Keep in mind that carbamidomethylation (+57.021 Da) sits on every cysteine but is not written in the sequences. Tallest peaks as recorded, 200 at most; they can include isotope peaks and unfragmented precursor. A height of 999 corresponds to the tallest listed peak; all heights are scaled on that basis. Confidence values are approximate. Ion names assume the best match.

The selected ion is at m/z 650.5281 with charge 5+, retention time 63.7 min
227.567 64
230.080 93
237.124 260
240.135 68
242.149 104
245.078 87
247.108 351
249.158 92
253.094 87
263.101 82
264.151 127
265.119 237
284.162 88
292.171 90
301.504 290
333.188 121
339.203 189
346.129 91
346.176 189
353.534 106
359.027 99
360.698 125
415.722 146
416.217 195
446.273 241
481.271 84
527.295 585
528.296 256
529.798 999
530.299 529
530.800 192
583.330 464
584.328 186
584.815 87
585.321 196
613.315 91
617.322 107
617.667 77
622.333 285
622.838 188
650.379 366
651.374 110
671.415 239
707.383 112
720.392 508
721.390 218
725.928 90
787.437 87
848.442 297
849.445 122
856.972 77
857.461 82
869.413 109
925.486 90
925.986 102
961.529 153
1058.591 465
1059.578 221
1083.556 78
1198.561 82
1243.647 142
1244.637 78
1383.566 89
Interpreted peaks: 529.798 (y(9)²⁺); 530.299 (y(9)²⁺ iso1); 720.392 (y(6)); 1058.591 (y(9)); 583.330 (y(5)); 247.108 (b(2)-H2O); 848.442 (y(7)); 622.333 (y(11)²⁺); 237.124 (a(2)); 446.273 (y(4)); 265.119 (b(2)); 721.390 (y(6) iso1); 585.321 (y(10)-NH3²⁺); 416.217 (y(7)-NH3²⁺); 530.800 (y(9)²⁺ iso2); 346.176 (b(3)-H2O); 339.203 (int(QPL)); 622.838 (y(11)²⁺ iso1); 584.328 (y(5) iso1); 961.529 (y(8)); 415.722 (y(7)-H2O²⁺); 1243.647 (y(11)); 360.698 (y(6)²⁺); 849.445 (y(7) iso1); 333.188 (y(3)); 707.383 (y(13)²⁺); 617.322 (y(17)³⁺); 353.534 (y(9)³⁺); 242.149 (int(LQ)); 925.986 (y(17)²⁺ iso1); 925.486 (y(17)²⁺); 292.171 (y(5)²⁺); 253.094 (int(HD)); 245.078 (int(DE)); 584.815 (y(10)-H2O²⁺); 481.271 (y(8)²⁺); 263.101 (int(DF)); 856.972 (y(16)²⁺)
Putative peptide: YTVTDEDTLDFVHDLAAVGQPLQHHLSAR, high, 90%
Chemical formula: C143H218N40O47
Theoretical neutral mass: 3247.5898 Da
Matched intensity: 69%
Cleavages seen: 12 of 28
Residues the ladder does not order: Y1-T2, V3-V12, D14-A16, A17-V18, G19-Q20, S27-R29

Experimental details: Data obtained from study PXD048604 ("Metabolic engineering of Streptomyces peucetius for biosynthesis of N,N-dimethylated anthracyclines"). In terms of species, the sample is from Streptomyces peucetius subsp. caesius. Enzyme used for proteolysis: trypsin. The peptide ions were fragmented by HCD; the mass spectrometer was Q Exactive HF.